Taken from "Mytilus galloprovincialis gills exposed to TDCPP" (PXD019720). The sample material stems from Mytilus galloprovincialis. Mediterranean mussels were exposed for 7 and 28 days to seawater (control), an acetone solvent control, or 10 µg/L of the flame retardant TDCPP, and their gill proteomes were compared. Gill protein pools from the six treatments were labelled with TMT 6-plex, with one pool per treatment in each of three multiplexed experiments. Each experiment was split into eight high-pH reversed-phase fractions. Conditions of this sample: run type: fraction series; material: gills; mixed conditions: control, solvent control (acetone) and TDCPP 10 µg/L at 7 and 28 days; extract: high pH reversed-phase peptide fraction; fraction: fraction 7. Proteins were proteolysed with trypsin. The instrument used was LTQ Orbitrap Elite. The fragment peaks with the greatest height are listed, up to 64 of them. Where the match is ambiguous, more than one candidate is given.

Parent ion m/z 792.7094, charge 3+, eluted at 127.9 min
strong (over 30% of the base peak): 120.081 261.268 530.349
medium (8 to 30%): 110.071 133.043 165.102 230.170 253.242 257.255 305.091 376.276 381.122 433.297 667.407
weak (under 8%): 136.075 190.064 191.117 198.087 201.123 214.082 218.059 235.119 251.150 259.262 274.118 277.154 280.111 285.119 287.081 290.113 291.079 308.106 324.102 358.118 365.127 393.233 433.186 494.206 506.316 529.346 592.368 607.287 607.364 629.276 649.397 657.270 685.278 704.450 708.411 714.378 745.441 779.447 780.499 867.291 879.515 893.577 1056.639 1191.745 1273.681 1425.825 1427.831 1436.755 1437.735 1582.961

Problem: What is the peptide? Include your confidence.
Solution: FC[Carbamidomethyl]GSAGC[Carbamidomethyl]SLYGC[Carbamidomethyl]YLLHPGK[TMT6plex]
Match probability: 99%

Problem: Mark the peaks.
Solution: 110.071 Imm-H, 120.081 Imm-F, 133.043 Imm-C(cam), 136.075 Imm-Y, 190.064 internal-C[Carbamidomethyl]G-CO, 201.123 internal-SL, 218.059 internal-C[Carbamidomethyl]G, 230.170 intact tag, 235.119 internal-HP, 251.150 internal-LH, 277.154 internal-LY, 280.111 a2, 287.081 internal-C[Carbamidomethyl]GS-H2O, 305.091 internal-C[Carbamidomethyl]GS, 308.106 b2, 324.102 internal-C[Carbamidomethyl]Y, 365.127 b3, 376.276 y1, 381.122 internal-YGC[Carbamidomethyl], 433.297 y2, 494.206 internal-LYGC[Carbamidomethyl], 530.349 y3, 649.397 y4-H2O, 667.407 y4, 780.499 y5, 893.577 y6, 1056.639 y7, 1273.681 y9, 1436.755 y10

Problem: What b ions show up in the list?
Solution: b2 and b3.